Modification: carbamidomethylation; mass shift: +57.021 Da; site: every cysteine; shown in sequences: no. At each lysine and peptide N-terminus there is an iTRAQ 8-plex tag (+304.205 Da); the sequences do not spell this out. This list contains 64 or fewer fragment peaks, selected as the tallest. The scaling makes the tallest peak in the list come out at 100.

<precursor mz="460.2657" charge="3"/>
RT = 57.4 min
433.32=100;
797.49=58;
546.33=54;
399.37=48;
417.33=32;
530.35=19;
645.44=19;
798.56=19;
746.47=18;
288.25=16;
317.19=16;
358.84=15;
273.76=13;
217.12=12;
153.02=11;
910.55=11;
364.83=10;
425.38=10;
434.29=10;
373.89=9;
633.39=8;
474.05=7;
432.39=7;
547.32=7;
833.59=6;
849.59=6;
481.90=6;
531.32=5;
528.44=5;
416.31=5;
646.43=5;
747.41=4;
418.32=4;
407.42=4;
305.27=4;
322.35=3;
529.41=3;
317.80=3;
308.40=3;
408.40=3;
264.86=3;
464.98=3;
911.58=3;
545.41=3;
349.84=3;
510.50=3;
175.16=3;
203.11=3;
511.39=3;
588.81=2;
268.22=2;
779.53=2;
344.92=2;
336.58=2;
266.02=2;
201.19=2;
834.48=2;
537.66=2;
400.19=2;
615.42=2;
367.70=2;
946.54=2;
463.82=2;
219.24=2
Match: QLSTDLELR - 99%
PTMs: only the fixed ones | Chemical formula: C52[13C]7H103N16[15N]O20 | Calculated monoisotopic mass: 1377.7770 Da | Residues whose order the peaks leave open: none
Peak annotations: 433.32 b1; 546.33 b7^2+ or b2; 417.33 y3; 530.35 y4; 645.44 y5; 746.47 y6; 288.25 y2; 358.84 b4-H2O^2+; 273.76 b2^2+; 364.83 y6-H2O^2+; 425.38 b5^2+; 434.29 b1 isotope; 373.89 y6^2+; 633.39 b3; 833.59 y7; 849.59 b5; 481.90 b6^2+; 531.32 y4 isotope; 528.44 b2-H2O; 646.43 y5 isotope; 747.41 y6 isotope; 418.32 y3 isotope; 175.16 y1; 834.48 y7 isotope; 615.42 b3-H2O; 946.54 y8

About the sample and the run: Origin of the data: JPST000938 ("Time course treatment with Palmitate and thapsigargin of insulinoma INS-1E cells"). This sample is of Rattus rattus origin. The sample: material: INS-1E insulinoma cells; strain: INS-1E. For digestion, trypsin was used. Instrument = LTQ Orbitrap Velos; fragmentation = CID. Fragment tolerance: 0.5 m/z.